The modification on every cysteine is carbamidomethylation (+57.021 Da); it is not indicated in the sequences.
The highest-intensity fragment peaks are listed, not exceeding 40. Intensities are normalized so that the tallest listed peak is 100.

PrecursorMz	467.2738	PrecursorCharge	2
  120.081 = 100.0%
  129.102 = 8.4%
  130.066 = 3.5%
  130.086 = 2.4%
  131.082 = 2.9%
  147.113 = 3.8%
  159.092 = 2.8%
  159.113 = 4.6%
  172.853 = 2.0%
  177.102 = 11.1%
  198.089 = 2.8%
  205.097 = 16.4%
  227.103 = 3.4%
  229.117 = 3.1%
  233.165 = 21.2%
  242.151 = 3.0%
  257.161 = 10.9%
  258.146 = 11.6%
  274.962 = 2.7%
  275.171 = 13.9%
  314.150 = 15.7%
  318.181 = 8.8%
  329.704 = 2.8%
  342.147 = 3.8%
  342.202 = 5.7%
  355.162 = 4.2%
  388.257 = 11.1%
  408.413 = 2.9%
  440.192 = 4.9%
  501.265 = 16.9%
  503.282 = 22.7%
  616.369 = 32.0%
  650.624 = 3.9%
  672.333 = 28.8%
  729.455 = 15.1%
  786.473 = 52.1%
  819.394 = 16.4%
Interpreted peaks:
120.081: Imm-F
129.102: y1-18
130.086: y1-17
147.113: y1
177.102: a2
205.097: b2
229.117: internal LD
242.151: internal LQ
257.161: y2-18
258.146: y2-17
275.171: y2
318.181: b3
342.202: internal LLD
388.257: y3
503.282: y4
616.369: y5
729.455: y6
786.473: y7
Potential peptides:
1) FGLLDLQK [0.99]
PTMs: none; Intensity explained: 69%; Bonds covered: 7 of 7; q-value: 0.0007; Precursor neutral mass: 932.533 Da; Residues the ladder does not order: none

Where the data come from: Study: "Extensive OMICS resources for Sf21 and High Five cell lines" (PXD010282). Organisms in this study: Spodoptera frugiperda and Trichoplusia ni. Conditions of this sample: strain: High Five; material: cells; extract: tryptic peptides, high pH reversed-phase prefractionated; method: MaxQuant Andromeda peak list, HCD FTMS. The proteins underwent trypsin digestion. Where isotope peaks gave a fragment's charge, it was converted to its singly charged m/z.